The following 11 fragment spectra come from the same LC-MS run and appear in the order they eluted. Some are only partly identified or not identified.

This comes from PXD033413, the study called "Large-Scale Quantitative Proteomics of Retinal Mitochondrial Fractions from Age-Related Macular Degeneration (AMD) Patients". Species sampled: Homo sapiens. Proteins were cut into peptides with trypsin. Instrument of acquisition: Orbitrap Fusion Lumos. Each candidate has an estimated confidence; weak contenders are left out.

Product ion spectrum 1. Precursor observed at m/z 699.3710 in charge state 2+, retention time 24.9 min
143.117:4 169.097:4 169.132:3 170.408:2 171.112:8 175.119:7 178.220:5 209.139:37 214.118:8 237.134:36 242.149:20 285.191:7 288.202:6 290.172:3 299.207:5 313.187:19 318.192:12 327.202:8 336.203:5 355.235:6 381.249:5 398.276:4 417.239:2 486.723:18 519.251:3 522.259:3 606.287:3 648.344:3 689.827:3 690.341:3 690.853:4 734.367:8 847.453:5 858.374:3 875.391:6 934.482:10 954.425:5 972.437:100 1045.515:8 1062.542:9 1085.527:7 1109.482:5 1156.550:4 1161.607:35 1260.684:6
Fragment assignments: 290.172: y2, 734.367: y6, 847.453: y7, 934.482: y8, 1062.542: y9, 1161.607: y10, 1260.684: y11, 237.134: b2, 336.203: b3, 1045.515: y9-NH3, 318.192: b3-H2O, 209.139: a2, 690.853: precursor-NH3²⁺, 327.202: int(VVQ)
ID: HVVQSISTQQE[Methyl]K
Estimated confidence: 75%
Competing matches: HVVQSISTQQEK[Methyl] 15%

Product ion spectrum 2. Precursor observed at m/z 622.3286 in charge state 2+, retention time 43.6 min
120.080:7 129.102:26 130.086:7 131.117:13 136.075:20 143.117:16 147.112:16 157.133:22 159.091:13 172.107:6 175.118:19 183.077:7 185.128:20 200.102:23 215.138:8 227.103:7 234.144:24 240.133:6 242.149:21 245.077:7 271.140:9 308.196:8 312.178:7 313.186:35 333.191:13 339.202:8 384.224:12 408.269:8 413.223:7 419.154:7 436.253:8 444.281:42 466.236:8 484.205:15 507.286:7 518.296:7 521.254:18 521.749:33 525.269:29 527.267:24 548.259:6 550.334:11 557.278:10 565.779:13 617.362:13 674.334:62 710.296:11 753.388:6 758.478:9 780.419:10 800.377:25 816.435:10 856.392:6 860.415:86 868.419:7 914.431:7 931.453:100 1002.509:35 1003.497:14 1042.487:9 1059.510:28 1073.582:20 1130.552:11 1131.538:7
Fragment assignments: 147.112: y1, 234.144: y2, 444.281: y4, 816.435: y7, 466.236: y8²⁺, 1002.509: y9, 1130.552: y10, 565.779: y10²⁺, 242.149: b2, 313.186: b3, 800.377: b7, 129.102: y1-H2O, 130.086: y1-NH3, 557.278: y10-NH3²⁺
ID: LQADKEDPISK
Estimated confidence: 99%
Competing matches: none in contention
Calculated monoisotopic mass: 1242.6456 Da | Backbone bonds with an ion: 7 of 10 | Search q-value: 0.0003 | Order not fixed by the main ion series: K5-D7, P8-I9

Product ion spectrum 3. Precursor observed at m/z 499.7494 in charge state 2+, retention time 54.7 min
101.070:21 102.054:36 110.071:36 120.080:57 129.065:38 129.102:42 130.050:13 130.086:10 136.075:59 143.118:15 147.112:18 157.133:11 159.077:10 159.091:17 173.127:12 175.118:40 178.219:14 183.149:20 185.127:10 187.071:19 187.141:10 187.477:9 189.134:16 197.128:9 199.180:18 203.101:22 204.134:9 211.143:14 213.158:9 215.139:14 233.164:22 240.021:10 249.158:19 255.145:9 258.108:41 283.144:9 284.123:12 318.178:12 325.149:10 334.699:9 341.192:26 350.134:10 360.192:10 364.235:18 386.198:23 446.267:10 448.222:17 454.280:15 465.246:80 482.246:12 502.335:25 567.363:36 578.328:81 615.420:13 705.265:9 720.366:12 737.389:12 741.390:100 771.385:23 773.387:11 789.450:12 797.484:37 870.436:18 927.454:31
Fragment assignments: 175.118: y1, 318.178: y2, 465.246: y3, 578.328: y4, 741.390: y5, 870.436: y6, 927.454: y7, 129.065: b2, 258.108: b3, 448.222: y3-NH3, 101.070: a2, 159.077: int(GE-CO), 187.071: int(GE), 350.134: int(GEY), 102.054: imm E, 120.080: imm F, 136.075: imm Y
ID: AGEYIFE[Methyl]R
Estimated confidence: 75%
Competing matches: AGEYIFER[Methyl] 15%

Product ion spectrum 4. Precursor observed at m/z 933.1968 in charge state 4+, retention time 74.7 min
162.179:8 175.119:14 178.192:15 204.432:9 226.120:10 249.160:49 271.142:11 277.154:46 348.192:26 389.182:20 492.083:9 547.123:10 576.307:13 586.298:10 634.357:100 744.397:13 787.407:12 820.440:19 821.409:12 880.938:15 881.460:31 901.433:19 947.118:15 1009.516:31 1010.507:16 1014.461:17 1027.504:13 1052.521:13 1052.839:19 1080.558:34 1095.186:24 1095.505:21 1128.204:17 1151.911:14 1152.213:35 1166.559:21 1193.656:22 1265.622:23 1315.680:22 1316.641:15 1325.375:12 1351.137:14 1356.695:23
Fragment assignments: 175.119: y1, 744.397: y7, 881.460: y8, 1009.516: y10, 1080.558: y11, 1193.656: y12, 1356.695: y13, 1351.137: y25²⁺, 277.154: b2, 348.192: b3, 576.307: b5, 1052.839: b29³⁺, 1166.559: b32³⁺, 1010.507: b9-H2O, 249.160: a2
ID: LYAVEISDHPGEHEVGEPEFHYIAGAHGNEVLGR picked at isotope +1
Estimated confidence: 90%
Competing matches: none in contention
Calculated monoisotopic mass: 3727.7655 Da | Backbone bonds with an ion: 13 of 33 | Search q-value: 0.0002 | Order not fixed by the main ion series: L1-Y2, V4-E5, I6-H9, P10-H21, G25-A26, G28-N29, E30-L32

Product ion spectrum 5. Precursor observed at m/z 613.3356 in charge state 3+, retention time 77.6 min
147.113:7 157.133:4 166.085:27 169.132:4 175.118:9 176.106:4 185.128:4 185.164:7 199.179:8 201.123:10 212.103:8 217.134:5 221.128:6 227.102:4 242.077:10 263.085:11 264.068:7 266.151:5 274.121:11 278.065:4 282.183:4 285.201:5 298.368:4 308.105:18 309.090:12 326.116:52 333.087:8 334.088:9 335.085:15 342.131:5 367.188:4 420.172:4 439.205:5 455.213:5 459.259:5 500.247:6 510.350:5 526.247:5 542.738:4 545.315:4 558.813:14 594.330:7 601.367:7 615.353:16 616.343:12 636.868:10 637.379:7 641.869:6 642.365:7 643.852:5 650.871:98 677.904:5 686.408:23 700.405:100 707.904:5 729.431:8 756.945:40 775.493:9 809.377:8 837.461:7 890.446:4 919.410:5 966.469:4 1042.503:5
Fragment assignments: 166.085: y1, 326.116: y2, 439.205: y3, 285.201: b2, 510.350: b4, 775.493: b7, 558.813: b10²⁺, 615.353: b11²⁺, 650.871: b12²⁺, 700.405: b13²⁺, 756.945: b14²⁺, 308.105: y2-H2O, 641.869: b12-H2O²⁺, 157.133: int(LA-CO), 185.128: int(LA), 227.102: int(PE), 266.151: int(PPA), 274.121: int(IC[Carbamidomethyl]), 342.131: int(PED), 455.213: int(PEDL), 526.247: int(PEDLA), 642.365: b12-H2O²⁺ iso1
ID: RKPKPPAPEDLAVIC[Carbamidomethyl]F
Estimated confidence: 99%
Competing matches: none in contention
Calculated monoisotopic mass: 1836.9920 Da | Backbone bonds with an ion: 9 of 15 | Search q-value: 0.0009 | Order not fixed by the main ion series: R1-K2, P3-K4, P5-A7, P8-D10

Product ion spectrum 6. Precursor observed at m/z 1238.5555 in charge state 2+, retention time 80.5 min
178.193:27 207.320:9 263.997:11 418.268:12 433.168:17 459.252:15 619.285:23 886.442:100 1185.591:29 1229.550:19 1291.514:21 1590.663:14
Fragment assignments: 1291.514: y11, 1590.663: y14, 886.442: b8, 1185.591: b11, 1229.550: precursor-H2O²⁺
ID: EELSSLQVLDADTFAFC[Carbamidomethyl]C[Carbamidomethyl]ASGR
Estimated confidence: 55%
Competing matches: none in contention

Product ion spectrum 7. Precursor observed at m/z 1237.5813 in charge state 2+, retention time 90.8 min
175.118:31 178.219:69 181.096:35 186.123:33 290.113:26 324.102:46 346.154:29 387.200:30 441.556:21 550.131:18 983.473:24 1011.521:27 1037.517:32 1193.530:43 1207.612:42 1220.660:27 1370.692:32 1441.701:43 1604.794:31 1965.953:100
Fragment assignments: 175.118: y1, 387.200: y3, 1037.517: y9, 1207.612: y11, 1370.692: y12, 1441.701: y13, 1604.794: y14, 1965.953: y17, 983.473: y17²⁺, 324.102: b2, 186.123: int(GK), 346.154: int(C[Carbamidomethyl]GK)
ID: YC[Carbamidomethyl]GKPYTYAYGLGLN[Ammonia-loss]HFVPDR
Estimated confidence: 35%
Competing matches: none in contention

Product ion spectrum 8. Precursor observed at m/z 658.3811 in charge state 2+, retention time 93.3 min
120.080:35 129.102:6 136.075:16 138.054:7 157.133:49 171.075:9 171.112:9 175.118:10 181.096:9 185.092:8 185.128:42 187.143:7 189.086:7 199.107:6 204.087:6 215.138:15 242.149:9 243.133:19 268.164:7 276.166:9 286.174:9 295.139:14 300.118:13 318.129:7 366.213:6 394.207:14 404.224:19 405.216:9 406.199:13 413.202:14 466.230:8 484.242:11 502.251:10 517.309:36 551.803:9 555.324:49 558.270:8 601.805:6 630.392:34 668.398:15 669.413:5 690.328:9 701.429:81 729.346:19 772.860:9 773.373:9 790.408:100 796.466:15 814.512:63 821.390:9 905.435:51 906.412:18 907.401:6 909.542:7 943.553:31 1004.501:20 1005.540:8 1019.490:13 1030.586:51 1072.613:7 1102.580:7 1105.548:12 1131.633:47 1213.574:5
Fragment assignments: 276.166: y2, 404.224: y3, 517.309: y4, 630.392: y5, 701.429: y6, 814.512: y7, 943.553: y8, 1030.586: y9, 1131.633: y10, 185.128: b2, 286.174: b3, 502.251: b5, 268.164: b3-H2O, 484.242: b5-H2O, 157.133: a2, 171.075: int(TS-H2O), 187.143: int(LT-CO), 189.086: int(TS), 215.138: int(LT), 242.149: int(LQ), 243.133: int(EI), 300.118: int(TSE-H2O), 318.129: int(TSE)
ID: ALTSEIALLQSR[Methyl]
Estimated confidence: 65%
Competing matches: none in contention

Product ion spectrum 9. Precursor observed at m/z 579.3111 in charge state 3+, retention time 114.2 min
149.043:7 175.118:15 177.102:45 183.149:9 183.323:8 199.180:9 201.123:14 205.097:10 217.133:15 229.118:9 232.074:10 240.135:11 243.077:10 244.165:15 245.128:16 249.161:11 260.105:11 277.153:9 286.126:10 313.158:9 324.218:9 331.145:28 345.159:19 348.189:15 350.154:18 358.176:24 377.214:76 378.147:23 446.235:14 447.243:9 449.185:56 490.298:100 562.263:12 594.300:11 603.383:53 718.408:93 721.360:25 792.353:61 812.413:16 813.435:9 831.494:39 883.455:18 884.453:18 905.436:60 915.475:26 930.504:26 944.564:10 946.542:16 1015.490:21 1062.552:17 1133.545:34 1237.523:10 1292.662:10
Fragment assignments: nothing assigned
ID: no peptide assigned

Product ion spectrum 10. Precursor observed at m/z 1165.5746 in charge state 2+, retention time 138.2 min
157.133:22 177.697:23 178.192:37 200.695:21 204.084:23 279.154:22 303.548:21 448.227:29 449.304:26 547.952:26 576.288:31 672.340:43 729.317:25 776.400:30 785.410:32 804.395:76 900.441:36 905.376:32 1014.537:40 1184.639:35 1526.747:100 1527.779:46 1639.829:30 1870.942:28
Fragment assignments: 672.340: y5, 785.410: y6, 900.441: y7, 1526.747: y13, 1639.829: y14, 448.227: b5, 576.288: b6, 804.395: b8, 1014.537: b10, 1184.639: b12, 776.400: a8
ID: PGGVHQDLPLGLMDDIYQFSK
Estimated confidence: 90%
Competing matches: none in contention
Calculated monoisotopic mass: 2329.1413 Da | Backbone bonds with an ion: 9 of 20 | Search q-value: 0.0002 | Order not fixed by the main ion series: P1-H5, P9-L10, G11-L12, M13-D14, Y17-K21

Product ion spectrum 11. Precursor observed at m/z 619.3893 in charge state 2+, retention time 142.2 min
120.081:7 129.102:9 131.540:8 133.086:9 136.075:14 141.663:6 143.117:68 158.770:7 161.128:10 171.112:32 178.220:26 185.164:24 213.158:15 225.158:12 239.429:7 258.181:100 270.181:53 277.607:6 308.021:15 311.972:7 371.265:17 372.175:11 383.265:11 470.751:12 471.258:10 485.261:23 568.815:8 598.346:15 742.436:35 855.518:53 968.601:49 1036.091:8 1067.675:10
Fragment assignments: nothing assigned
ID: no confident match